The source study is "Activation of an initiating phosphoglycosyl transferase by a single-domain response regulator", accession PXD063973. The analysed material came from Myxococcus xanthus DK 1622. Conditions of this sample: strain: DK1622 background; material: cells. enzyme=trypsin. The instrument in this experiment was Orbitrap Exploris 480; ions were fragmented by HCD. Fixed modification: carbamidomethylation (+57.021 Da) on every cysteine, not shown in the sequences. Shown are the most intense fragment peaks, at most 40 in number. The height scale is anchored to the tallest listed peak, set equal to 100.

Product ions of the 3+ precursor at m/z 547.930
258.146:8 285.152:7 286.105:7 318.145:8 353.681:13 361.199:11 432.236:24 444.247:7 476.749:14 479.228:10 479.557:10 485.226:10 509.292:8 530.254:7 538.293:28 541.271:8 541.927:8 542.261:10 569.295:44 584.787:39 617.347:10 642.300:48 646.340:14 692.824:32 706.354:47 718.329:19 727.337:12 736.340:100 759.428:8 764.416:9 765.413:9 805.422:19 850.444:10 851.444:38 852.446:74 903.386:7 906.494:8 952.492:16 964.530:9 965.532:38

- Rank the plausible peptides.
  - GLSTDSEFVHHAWR: high

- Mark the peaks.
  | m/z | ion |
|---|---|
| 361.199 | y2+ |
| 432.236 | y3+ |
| 569.295 | y4+ |
| 285.152 | y4++ |
| 706.354 | y5+ |
| 353.681 | y5++ |
| 805.422 | y6+ |
| 952.492 | y7+ |
| 476.749 | y7++ |
| 541.271 | y8++ |
| 584.787 | y9++ |
| 642.300 | y10++ |
| 692.824 | y11++ |
| 736.340 | y12++ |
| 258.146 | b3+ |
| 727.337 | y12-H2O++ |
| 541.927 | prec-H2O+++ |
| 542.261 | prec-NH3+++ |

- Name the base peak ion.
  m/z 736.340 represents y12++, namely the last 12 residues (STDSEFVHHAWR), charge 2+.

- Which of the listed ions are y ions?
  y2, y3, y4, y5, y6, y7, y8, y9, y10, y11 and y12.

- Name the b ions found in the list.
  b3.